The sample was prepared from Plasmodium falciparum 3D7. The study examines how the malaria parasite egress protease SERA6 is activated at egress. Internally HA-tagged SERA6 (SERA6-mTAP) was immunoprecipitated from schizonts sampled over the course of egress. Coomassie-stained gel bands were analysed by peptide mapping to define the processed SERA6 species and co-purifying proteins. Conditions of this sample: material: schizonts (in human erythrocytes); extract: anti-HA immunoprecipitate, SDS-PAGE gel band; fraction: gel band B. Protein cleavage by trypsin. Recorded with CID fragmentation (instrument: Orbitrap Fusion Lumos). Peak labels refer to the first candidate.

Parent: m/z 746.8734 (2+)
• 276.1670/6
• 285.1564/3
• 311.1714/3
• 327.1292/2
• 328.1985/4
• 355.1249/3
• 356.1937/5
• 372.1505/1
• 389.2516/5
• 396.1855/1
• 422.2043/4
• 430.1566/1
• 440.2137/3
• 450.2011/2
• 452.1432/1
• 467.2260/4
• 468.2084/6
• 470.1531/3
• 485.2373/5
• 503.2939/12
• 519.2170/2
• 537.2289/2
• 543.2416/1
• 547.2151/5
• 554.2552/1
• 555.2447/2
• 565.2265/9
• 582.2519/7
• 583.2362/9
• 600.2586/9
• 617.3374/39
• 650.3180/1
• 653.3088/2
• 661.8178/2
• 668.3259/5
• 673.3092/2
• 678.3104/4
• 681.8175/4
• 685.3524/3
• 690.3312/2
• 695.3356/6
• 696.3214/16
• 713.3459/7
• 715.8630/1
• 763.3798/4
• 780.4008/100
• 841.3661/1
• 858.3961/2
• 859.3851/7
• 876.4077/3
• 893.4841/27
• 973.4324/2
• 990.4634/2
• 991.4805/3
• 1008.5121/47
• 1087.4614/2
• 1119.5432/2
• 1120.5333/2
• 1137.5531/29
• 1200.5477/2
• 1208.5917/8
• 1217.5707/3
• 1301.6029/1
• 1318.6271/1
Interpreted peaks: y6 (780.4008); y8 (1008.5121); y5 (617.3374); y9 (1137.5531); y7 (893.4841); b7-NH3 (696.3214); y4 (503.2939); b6-NH3 (583.2362); b6 (600.2586); y10 (1208.5917); b6-H2O (582.2519); b8-NH3 (859.3851); b7 (713.3459); y2 (276.1670); b5-NH3 (468.2084); b7-H2O (695.3356); b4 (356.1937); y3 (389.2516); b5 (485.2373); b5-H2O (467.2260); y12-NH3(2+) (681.8175); y6-NH3 (763.3798); a4 (328.1985); b3 (285.1564); b11 (1217.5707); b8 (876.4077); y8-NH3 (991.4805); a7 (685.3524); b11-NH3 (1200.5477); y9-NH3 (1120.5333); y11(2+) (661.8178); y12(2+) (690.3312); y9-H2O (1119.5432); b9-NH3 (973.4324); y11-NH3(2+) (653.3088); b10-NH3 (1087.4614); b8-H2O (858.3961); internal NAED (430.1566); b12 (1318.6271); internal GNAE (372.1505); b12-NH3 (1301.6029)
Assignment: LGNAEDIYNNLTR (0.99)
Molecular formula: C63H101N19O23
Theoretical neutral mass: 1491.7318 Da
Share of listed intensity explained: 87%
Bonds covered: 12 of 12
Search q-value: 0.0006
Protein match: Serine-repeat antigen protein 6 (SERA6, Q9TY96)
Taxon: Plasmodium falciparum